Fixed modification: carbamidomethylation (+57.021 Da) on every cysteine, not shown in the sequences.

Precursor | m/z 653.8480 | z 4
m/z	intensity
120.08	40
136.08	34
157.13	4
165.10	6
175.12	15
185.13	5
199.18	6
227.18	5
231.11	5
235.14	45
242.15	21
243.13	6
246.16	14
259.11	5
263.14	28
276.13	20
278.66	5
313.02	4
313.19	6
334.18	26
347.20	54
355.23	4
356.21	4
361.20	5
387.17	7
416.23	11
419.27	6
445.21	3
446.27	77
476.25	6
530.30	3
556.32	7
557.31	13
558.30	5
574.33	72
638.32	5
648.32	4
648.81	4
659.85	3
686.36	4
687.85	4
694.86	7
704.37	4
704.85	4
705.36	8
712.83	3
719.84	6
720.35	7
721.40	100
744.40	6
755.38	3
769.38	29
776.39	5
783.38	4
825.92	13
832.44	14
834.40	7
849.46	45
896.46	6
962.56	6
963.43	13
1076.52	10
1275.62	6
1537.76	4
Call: VYALQPLDHEELELLQFQVTAR (very high, 99%)
Modified residues: none
Theoretical neutral mass: 2611.3646 Da
Precursor error: -0.7 ppm
Matched intensity: 83%
Cleavages seen: 13 of 21
Protein match: Protocadherin alpha-4 (PCDHA4, Q9UN74)
Residues: 517-538
Organism: Homo sapiens
Order taken from the database: V1-Y2, L4-E11
Peak annotations:
m/z 120.08: Imm-F
m/z 136.08: Imm-Y
m/z 157.13: internal-AL-CO
m/z 165.10: y3-H2O++
m/z 175.12: y1
m/z 185.13: internal-AL
m/z 199.18: internal-LL-CO
m/z 227.18: internal-LL
m/z 235.14: a2
m/z 242.15: internal-LQ
m/z 243.13: internal-EL
m/z 246.16: y2
m/z 263.14: b2
m/z 276.13: internal-QF
m/z 278.66: y5-H2O++
m/z 313.19: internal-ALQ
m/z 334.18: b3
m/z 347.20: y3
m/z 355.23: internal-LLQ
m/z 361.20: y6++
m/z 416.23: y7-H2O++
m/z 446.27: y4
m/z 476.25: internal-YALQ
m/z 556.32: y5-H2O
m/z 557.31: b5-H2O
m/z 574.33: y5
m/z 648.32: b11++
m/z 648.81: b11++ isotope
m/z 704.37: y6-NH3
m/z 704.85: b12++
m/z 721.40: y6
m/z 769.38: b13++
m/z 825.92: b14++
m/z 832.44: y7-NH3
m/z 849.46: y7
m/z 1537.76: b13

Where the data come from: The origin of the sample is Homo sapiens. Digestion was done with trypsin. Fragmentation | HCD.